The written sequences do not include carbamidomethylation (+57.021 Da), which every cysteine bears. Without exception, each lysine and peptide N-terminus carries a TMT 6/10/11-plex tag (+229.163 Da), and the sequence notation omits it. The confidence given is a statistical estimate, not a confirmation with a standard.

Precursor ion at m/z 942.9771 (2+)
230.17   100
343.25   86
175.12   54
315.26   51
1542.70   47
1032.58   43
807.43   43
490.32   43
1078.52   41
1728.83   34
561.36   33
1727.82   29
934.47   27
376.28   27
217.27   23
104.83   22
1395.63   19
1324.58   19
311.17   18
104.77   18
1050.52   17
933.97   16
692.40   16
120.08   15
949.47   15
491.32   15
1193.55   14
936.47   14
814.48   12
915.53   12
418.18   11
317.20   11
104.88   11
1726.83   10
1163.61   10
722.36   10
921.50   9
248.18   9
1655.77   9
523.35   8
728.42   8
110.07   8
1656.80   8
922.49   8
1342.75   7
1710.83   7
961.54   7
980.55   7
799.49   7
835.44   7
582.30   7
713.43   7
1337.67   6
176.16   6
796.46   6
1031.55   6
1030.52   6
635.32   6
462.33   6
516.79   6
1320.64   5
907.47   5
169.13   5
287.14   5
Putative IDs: {"IFAMDENLSSIMER": "99%"}
Molecular formula: C78[13C]4H134N19[15N]O26S2
Precursor mass error: +3.8 ppm
Share of listed intensity explained: 61%
Bonds covered: 10 of 13
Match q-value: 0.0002
Protein: Ubiquitin carboxyl-terminal hydrolase 15 (Usp15, Q9R085)
Species: Rattus norvegicus
Peak labels:
* 120.08 = imm(F)
* 175.12 = y1
* 230.17 = cleaved tag
* 287.14 = y2-NH3
* 315.26 = a1
* 343.25 = b1
* 418.18 = y3-NH3
* 462.33 = a2
* 490.32 = b2
* 561.36 = b3
* 635.32 = y5
* 692.40 = b4
* 807.43 = b5
* 835.44 = y7
* 933.97 = precursor-H2O²⁺
* 934.47 = precursor-NH3²⁺
* 936.47 = b6
* 949.47 = y8
* 1050.52 = b7
* 1078.52 = y9
* 1193.55 = y10
* 1320.64 = b10-NH3
* 1324.58 = y11
* 1337.67 = b10
* 1395.63 = y12
* 1542.70 = y13
* 1710.83 = b13

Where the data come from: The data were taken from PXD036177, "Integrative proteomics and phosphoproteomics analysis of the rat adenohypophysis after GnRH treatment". The sample was sourced from Rattus norvegicus. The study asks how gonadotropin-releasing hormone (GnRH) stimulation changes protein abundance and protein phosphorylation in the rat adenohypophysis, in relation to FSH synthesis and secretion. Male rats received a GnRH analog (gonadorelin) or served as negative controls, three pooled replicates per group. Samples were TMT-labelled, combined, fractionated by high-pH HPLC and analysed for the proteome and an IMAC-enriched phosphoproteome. Sample details: material: adenohypophysis; multiplexed conditions: negative control and GnRH (gonadorelin) treated. Proteins were proteolysed with trypsin. Acquisition details: instrument Q Exactive HF, fragmentation HCD.